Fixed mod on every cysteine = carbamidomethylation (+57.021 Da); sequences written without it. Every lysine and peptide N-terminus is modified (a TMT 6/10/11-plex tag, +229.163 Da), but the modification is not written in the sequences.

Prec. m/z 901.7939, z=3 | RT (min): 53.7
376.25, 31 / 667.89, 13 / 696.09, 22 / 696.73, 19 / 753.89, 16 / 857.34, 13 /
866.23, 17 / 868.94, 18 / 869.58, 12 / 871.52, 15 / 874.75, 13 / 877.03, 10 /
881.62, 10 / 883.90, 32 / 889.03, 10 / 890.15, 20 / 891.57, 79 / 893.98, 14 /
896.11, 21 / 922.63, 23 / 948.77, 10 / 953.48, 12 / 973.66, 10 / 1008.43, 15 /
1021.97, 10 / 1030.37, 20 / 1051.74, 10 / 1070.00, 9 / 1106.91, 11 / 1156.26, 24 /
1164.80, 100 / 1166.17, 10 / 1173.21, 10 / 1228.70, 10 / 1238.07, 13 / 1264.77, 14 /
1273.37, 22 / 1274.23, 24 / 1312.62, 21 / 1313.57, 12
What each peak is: none
Sequence: no peptide assigned

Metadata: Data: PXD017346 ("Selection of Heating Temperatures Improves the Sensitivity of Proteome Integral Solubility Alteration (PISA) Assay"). organism=Homo sapiens. The study evaluates how the choice of heating temperatures affects the sensitivity of the proteome integral solubility alteration (PISA) thermal shift assay. Human cell line lysate was treated with a ligand (here 10 mM NAD) or control, heated at selected temperatures (52 and 54 °C), and the soluble fractions were compared by TMT-based quantitative proteomics. Recorded for this sample: material: cell line lysate. Digestion protease: trypsin. Spectra were acquired by CID fragmentation; the instrument was Orbitrap Fusion. Fragments were measured at unit resolution, so match them within 0.5 m/z.